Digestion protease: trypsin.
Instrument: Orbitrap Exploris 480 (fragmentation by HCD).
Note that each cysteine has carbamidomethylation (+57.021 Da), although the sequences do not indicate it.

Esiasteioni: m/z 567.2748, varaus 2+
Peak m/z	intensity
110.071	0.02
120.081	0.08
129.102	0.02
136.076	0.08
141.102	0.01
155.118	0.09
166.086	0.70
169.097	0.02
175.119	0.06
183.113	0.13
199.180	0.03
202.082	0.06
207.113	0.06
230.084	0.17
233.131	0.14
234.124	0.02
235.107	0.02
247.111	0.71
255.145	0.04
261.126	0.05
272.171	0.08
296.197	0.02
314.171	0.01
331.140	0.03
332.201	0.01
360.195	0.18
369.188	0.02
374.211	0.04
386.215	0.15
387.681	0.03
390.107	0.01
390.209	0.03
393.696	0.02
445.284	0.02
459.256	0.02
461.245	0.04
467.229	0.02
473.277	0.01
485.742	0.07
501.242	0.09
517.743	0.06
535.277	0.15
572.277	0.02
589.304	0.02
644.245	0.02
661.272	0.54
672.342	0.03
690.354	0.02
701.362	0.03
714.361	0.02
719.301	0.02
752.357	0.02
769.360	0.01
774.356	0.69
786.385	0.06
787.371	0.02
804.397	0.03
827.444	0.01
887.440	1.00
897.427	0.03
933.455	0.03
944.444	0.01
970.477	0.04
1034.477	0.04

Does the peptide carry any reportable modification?
Yes. To report: oxidation on M2.

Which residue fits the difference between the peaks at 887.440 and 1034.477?
Taking the difference yields 147.037, in agreement with methionine (M) with oxidation, residue mass 147.035.

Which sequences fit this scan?
VM(+15.99)IICDNPR (very strong)

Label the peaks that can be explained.
175.119 is y1, 183.113 is b2-CH4SO, 233.131 is internal-M(+15.99)I-CO, 247.111 is b2, 255.145 is y2-NH3, 261.126 is internal-M(+15.99)I, 272.171 is y2, 296.197 is b3-CH4SO, 331.140 is y5++, 332.201 is a3, 360.195 is b3, 369.188 is y3-NH3, 374.211 is internal-M(+15.99)II, 386.215 is y3, 387.681 is y6++, 390.107 is internal-CDN, 445.284 is a4, 473.277 is b4, 485.742 is y8-CH4SO++, 501.242 is y4, 517.743 is y8++, 535.277 is parent-CH4SO++, 644.245 is y5-NH3, 661.272 is y5, 774.356 is y6, 887.440 is y7, 970.477 is y8-CH4SO, 1034.477 is y8

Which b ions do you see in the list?
b2, b3 and b4.

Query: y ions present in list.
y1, y2, y3, y4, y5, y6, y7 and y8.

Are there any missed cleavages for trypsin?
None present.

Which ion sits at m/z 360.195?
m/z 360.195 represents b3, namely the first 3 residues (VMI), charge 1+.